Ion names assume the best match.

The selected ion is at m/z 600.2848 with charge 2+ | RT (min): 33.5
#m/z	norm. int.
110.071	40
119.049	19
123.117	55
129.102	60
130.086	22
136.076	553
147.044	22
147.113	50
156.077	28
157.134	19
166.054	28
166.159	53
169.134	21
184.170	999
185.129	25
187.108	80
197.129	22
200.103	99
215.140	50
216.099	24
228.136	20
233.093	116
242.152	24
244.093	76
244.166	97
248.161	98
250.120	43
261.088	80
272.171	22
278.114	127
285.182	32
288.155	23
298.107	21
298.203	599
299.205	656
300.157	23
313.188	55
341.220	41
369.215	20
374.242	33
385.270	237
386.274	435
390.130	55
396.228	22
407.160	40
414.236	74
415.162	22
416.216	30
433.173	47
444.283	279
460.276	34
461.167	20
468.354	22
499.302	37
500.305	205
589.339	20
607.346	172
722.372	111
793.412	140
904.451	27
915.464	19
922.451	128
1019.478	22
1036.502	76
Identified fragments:
y1 147.113
y2 248.161
y4 444.283
y5 607.346
y6 722.372
y7 793.412
y8 922.451
y9 1036.502
b2 278.114
b3 407.160
y1-H2O 129.102
y1-NH3 130.086
y5-H2O 589.339
y8-H2O 904.451
y9-NH3 1019.478
b2-NH3 261.088
b3-NH3 390.130
b4-NH3 461.167
a2 250.120
Imm-Y 136.076
Leading candidate: YNEADYPVTK
Confidence: firm, 99%
Modifications: none; Chemical formula: C54H78N12O19; Monoisotopic mass: 1198.5506 Da; Mass error: +3.7 ppm; Bonds covered: 8 of 9; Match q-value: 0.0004; Measured neutral mass: 1198.555 Da; Peptide ends: one end was not made by the enzyme; Stretches of unproven order: P7-V8

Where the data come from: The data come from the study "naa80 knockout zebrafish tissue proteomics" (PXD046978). Sample origin: Danio rerio. Conditions of this sample: material: gut; genotype: wild type. Proteins were subjected to digestion with trypsin. Precursors were fragmented using HCD; instrument: Orbitrap Exploris 480.